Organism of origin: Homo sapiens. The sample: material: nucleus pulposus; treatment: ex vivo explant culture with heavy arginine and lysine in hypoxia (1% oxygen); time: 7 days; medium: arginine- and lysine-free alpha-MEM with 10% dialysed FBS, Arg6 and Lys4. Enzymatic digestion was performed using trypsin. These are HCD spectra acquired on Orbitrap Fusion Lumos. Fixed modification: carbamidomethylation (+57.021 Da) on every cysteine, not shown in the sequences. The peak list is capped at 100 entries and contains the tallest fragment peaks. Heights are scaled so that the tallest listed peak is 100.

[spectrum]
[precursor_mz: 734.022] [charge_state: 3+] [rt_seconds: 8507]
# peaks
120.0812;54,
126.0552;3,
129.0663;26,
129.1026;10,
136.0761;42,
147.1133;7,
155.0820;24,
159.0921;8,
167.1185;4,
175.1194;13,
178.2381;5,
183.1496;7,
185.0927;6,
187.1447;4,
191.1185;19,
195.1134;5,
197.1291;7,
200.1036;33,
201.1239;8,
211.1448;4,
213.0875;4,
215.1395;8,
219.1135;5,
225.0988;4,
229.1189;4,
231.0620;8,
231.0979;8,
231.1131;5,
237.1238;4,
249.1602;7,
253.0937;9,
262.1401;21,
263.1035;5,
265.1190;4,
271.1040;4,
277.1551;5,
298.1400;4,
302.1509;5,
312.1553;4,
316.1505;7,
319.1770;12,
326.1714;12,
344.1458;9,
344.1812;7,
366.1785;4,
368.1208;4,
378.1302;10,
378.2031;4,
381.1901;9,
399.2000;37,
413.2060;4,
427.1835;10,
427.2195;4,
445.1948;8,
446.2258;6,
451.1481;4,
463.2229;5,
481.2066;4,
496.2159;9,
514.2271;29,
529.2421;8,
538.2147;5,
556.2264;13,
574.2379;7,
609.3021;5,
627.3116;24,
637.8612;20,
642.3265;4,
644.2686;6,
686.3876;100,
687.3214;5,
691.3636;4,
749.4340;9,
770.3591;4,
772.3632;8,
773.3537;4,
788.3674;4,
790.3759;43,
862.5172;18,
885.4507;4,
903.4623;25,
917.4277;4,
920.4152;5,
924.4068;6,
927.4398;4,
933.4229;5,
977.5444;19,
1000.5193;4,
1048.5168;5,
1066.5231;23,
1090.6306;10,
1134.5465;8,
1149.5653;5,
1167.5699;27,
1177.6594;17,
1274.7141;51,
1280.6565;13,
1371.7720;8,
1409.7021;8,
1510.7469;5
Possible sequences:
1. AGAFDDLTELTYLYLDHN[Deamidated]K (99%)
Modifications: deamidation on N18
Elemental formula: C100H146N22O34
Calculated mass: 2199.0372 Da
Matched intensity: 58%
Bond coverage: 15 of 18
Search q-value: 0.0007
Fragment annotation:
Imm-F	120.0812
b2	129.0663
y1-H2O	129.1026
Imm-Y	136.0761
y1	147.1133
LT-CO internal	187.1447
AF-CO internal	191.1185
LT-H2O internal	197.1291
b3	200.1036
DL-CO internal	201.1239
TE-H2O internal	213.0875
LT internal	215.1395
AF internal	219.1135
DH-CO internal	225.0988
DL internal	229.1189
DD internal	231.0620
TE internal	231.0979
TY-CO internal	237.1238
YL-CO internal	249.1602
DH internal	253.0937
y2	262.1401
FD internal	263.1035
TY internal	265.1190
YL internal	277.1551
LTE-H2O internal	326.1714
DDL internal	344.1458
LTE internal	344.1812
LDH internal	366.1785
DHN[Deamidated] internal	368.1208
FDD internal	378.1302
LTY internal	378.2031
y3-H2O	381.1901
y3	399.2000
DDLT internal	445.1948
LDHN[Deamidated] internal	481.2066
y4-H2O	496.2159
y4	514.2271
YLDH internal	529.2421
y5-H2O	609.3021
y5	627.3116
y6-H2O	772.3632
b8-H2O	773.3537
y6	790.3759
y7-H2O	885.4507
y7	903.4623
y15++	927.4398
y8-H2O	1048.5168
y8	1066.5231
y9-H2O	1149.5653
y9	1167.5699
y10	1280.6565
y11	1409.7021
y12	1510.7469